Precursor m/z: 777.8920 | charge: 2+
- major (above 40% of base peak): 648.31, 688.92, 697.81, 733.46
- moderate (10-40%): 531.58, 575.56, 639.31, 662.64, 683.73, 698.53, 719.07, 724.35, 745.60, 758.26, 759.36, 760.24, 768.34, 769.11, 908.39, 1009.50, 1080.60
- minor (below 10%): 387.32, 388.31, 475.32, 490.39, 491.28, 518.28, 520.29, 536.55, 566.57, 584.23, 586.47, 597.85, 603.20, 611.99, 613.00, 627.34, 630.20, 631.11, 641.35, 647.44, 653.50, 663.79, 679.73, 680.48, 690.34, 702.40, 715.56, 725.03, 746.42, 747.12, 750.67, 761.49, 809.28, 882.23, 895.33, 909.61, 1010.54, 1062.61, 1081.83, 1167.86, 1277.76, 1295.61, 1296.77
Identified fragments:
475.32	y5
630.20	y7-NH3
631.11	y7-NH3 isotope
647.44	y7
648.31	b13++
680.48	b7
688.92	b14-H2O++
697.81	b14++ or y14-H2O++
733.46	b15++ or y15-H2O++
769.11	p-H2O++
809.28	b8
908.39	b9
1009.50	b10
1010.54	b10 isotope
1062.61	b11-H2O
1080.60	b11
1277.76	b13-H2O
1295.61	b13
1296.77	b13 isotope
Candidate sequences:
  AALAHSEEVTASQVAA: 0.99
PTMs: none
Precursor error: +0.6 ppm
Cleavages seen: 6 of 15
Species: Homo sapiens
Peptide ends: one end was not made by the enzyme

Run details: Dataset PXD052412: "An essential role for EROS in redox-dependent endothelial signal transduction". Material from Homo sapiens was analysed. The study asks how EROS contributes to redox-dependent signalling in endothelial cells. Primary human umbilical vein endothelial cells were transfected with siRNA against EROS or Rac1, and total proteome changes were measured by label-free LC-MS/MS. Peptides were generated by digestion with trypsin. Peptides were fragmented with CID and the spectra were recorded on LTQ Orbitrap Elite. Fragment m/z values are accurate only to about 0.5.